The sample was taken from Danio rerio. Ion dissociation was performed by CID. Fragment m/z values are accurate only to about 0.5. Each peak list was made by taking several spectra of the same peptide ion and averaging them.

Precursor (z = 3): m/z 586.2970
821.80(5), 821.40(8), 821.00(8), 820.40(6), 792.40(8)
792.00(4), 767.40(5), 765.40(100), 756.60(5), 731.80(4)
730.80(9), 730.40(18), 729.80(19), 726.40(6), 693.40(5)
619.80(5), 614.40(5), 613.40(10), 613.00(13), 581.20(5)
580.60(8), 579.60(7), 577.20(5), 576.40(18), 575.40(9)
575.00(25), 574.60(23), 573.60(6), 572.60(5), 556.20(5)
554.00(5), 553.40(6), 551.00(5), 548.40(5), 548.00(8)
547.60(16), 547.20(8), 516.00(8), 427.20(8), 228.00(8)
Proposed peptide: VQAGYHYVILGEHDR - 0.99
Mods: none | Calculated monoisotopic mass: 1755.8693 Da | Bonds covered: 8 of 14 | Order not fixed by the main ion series: V1-Q2, G4-Y5, H6-I9, H13-D14
Peak labels:
821.80(5) (unassigned), 821.40(8) (unassigned), 821.00(8) (unassigned), 820.40(6) (unassigned), 792.40(8) (unassigned)
792.00(4) (b(14) 2+), 767.40(5) (unassigned), 765.40(100) (y(13) 2+), 756.60(5) (unassigned), 731.80(4) (unassigned)
730.80(9) (unassigned), 730.40(18) (unassigned), 729.80(19) (y(12) 2+), 726.40(6) (y(6)), 693.40(5) (unassigned)
619.80(5) (y(10) 2+), 614.40(5) (y(5) isotope), 613.40(10) (y(5)), 613.00(13) (unassigned), 581.20(5) (unassigned)
580.60(8) (unassigned), 579.60(7) (unassigned), 577.20(5) (unassigned), 576.40(18) (unassigned), 575.40(9) (unassigned)
575.00(25) (unassigned), 574.60(23) (unassigned), 573.60(6) (unassigned), 572.60(5) (unassigned), 556.20(5) (y(4))
554.00(5) (unassigned), 553.40(6) (unassigned), 551.00(5) (unassigned), 548.40(5) (unassigned), 548.00(8) (unassigned)
547.60(16) (unassigned), 547.20(8) (unassigned), 516.00(8) (unassigned), 427.20(8) (y(3)), 228.00(8) (b(2))